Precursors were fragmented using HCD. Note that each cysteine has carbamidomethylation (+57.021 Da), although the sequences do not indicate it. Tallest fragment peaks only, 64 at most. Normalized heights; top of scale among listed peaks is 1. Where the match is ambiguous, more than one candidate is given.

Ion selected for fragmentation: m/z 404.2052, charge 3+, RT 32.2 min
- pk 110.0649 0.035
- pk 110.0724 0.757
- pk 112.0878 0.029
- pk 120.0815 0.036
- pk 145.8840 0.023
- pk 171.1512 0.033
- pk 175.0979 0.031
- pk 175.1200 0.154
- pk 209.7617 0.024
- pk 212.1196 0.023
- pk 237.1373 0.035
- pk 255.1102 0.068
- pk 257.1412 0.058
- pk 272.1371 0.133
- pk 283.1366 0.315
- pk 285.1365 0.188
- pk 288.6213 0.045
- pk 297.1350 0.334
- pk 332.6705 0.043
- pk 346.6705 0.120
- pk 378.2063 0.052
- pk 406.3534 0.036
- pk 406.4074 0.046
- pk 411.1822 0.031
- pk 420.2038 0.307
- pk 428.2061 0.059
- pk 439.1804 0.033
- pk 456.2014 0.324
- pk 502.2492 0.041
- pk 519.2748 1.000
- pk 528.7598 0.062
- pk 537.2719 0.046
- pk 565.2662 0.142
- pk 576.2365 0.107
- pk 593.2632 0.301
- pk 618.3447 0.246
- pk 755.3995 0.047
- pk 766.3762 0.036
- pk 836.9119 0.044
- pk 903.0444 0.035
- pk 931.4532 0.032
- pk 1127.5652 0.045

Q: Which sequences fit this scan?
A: HFGNHVVMNR (confidence 99%)

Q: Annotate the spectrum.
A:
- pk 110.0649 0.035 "unknown"
- pk 110.0724 0.757 "immonium H"
- pk 112.0878 0.029 "immonium R-NH3"
- pk 120.0815 0.036 "immonium F"
- pk 145.8840 0.023 "unknown"
- pk 171.1512 0.033 "unknown"
- pk 175.0979 0.031 "unknown"
- pk 175.1200 0.154 "y1"
- pk 209.7617 0.024 "unknown"
- pk 212.1196 0.023 "unknown"
- pk 237.1373 0.035 "int. HV"
- pk 255.1102 0.068 "unknown"
- pk 257.1412 0.058 "a2"
- pk 272.1371 0.133 "y2-NH3"
- pk 283.1366 0.315 "unknown"
- pk 285.1365 0.188 "b2"
- pk 288.6213 0.045 "b5-NH3^2"
- pk 297.1350 0.334 "b5^2"
- pk 332.6705 0.043 "unknown"
- pk 346.6705 0.120 "b6^2"
- pk 378.2063 0.052 "y6^2"
- pk 406.3534 0.036 "unknown"
- pk 406.4074 0.046 "unknown"
- pk 411.1822 0.031 "unknown"
- pk 420.2038 0.307 "y3"
- pk 428.2061 0.059 "a4"
- pk 439.1804 0.033 "b4-NH3"
- pk 456.2014 0.324 "b4"
- pk 502.2492 0.041 "y4-NH3"
- pk 519.2748 1.000 "y4"
- pk 528.7598 0.062 "y9-NH3^2"
- pk 537.2719 0.046 "y9^2"
- pk 565.2662 0.142 "a5"
- pk 576.2365 0.107 "b5-NH3"
- pk 593.2632 0.301 "b5"
- pk 618.3447 0.246 "y5"
- pk 755.3995 0.047 "y6"
- pk 766.3762 0.036 "unknown"
- pk 836.9119 0.044 "unknown"
- pk 903.0444 0.035 "unknown"
- pk 931.4532 0.032 "unknown"
- pk 1127.5652 0.045 "unknown"